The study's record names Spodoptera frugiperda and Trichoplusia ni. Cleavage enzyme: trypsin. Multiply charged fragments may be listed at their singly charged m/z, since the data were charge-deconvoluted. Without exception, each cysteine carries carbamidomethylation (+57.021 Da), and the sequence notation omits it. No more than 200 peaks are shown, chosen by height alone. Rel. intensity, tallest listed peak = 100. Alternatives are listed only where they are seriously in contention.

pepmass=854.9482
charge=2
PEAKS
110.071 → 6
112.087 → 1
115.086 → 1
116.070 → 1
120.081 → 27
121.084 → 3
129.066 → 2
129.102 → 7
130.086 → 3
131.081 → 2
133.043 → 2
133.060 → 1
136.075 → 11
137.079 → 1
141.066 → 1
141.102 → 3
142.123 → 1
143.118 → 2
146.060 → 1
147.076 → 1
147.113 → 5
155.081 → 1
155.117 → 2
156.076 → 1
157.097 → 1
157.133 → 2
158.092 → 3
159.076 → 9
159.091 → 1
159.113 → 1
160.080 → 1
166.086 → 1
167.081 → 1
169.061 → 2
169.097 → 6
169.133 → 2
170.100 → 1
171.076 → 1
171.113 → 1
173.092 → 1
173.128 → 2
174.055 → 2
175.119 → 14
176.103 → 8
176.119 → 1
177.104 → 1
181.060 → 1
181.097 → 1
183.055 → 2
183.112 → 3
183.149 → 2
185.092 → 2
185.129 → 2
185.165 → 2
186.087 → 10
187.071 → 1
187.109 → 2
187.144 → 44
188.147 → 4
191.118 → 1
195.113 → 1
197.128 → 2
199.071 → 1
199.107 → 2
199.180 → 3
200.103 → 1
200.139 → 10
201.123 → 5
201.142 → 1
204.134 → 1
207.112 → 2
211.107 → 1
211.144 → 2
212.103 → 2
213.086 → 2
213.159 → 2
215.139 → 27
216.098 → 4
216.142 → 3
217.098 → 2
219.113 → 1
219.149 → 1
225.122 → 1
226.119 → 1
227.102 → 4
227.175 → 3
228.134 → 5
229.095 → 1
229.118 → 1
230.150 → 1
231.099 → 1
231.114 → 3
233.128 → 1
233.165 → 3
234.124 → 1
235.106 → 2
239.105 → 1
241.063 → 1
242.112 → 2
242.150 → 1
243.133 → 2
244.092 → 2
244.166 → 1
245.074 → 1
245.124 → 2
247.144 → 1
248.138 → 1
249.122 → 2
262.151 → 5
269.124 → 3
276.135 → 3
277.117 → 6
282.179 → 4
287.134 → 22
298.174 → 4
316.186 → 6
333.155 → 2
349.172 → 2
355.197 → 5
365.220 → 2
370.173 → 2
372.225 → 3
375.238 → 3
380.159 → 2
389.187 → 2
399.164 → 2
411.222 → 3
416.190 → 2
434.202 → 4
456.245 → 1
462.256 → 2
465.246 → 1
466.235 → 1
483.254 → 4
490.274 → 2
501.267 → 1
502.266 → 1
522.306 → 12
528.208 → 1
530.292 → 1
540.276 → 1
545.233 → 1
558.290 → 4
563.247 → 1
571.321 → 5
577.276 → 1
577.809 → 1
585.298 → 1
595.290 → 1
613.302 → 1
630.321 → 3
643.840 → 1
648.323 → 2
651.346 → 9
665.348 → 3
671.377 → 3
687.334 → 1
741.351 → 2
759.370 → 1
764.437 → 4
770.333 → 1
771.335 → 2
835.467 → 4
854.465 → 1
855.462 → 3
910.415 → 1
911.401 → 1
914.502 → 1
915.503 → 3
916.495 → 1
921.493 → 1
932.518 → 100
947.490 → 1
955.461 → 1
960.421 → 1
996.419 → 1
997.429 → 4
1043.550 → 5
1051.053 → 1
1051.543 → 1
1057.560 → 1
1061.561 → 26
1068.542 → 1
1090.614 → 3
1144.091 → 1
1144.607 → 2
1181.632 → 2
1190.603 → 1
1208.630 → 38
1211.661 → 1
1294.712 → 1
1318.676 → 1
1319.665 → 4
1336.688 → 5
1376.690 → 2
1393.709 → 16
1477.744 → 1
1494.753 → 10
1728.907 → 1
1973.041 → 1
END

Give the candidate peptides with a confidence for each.
TLTGQFEPAIEFLSR
Confidence: 0.99

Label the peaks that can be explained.
932.518: y8; 187.144: a2; 1208.630: y10; 120.081: immonium F; 215.139: b2; 1061.561: y9; 287.134: int(TGQ); 1393.709: y12; 175.119: y1; 522.306: y4; 186.087: int(GQ); 1494.753: y13; 651.346: y5; 159.076: int(TG); 169.097: int(PA); 316.186: b3; 277.117: int(FE); 1043.550: y9-H2O; 1336.688: y11; 262.151: y2; 201.123: int(LS); 355.197: b4-H2O; 835.467: y7; 227.102: int(EP); 558.290: int(PAIEF); 282.179: int(PAI); 483.254: b5-H2O; 1319.665: y11-NH3; 764.437: y6; 298.174: b3-H2O; 188.147: a2 iso1; 434.202: int(TGQF); 121.084: immonium F iso1; 411.222: int(EPAI); 276.135: int(QF); 375.238: y3; 183.112: int(LS-H2O); 630.321: b6-H2O; 269.124: int(TGQ-H2O); 141.102: int(PA-CO); 158.092: y1-NH3; 671.377: int(PAIEFL); 216.142: b2 iso1; 157.133: int(AI-CO); 333.155: int(GQF); 249.122: int(FE-CO); 173.128: int(LS-CO); 197.128: b2-H2O; 185.129: int(AI); 1376.690: y12-NH3; 199.107: int(EP-CO); 131.081: int(TG-CO); 245.124: y2-NH3; 243.133: int(IE); 1318.676: y11-H2O; 248.138: int(QF-CO); 141.066: int(TG-H2O); 759.370: b7-H2O; 501.267: b5; 112.087: immonium R-NH3; 225.122: int(IE-H2O); 914.502: y8-H2O; 170.100: int(PA) iso1; 160.080: int(TG) iso1

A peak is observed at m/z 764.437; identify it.
m/z 764.437, ion y6, the last 6 residues (IEFLSR), charge 1+.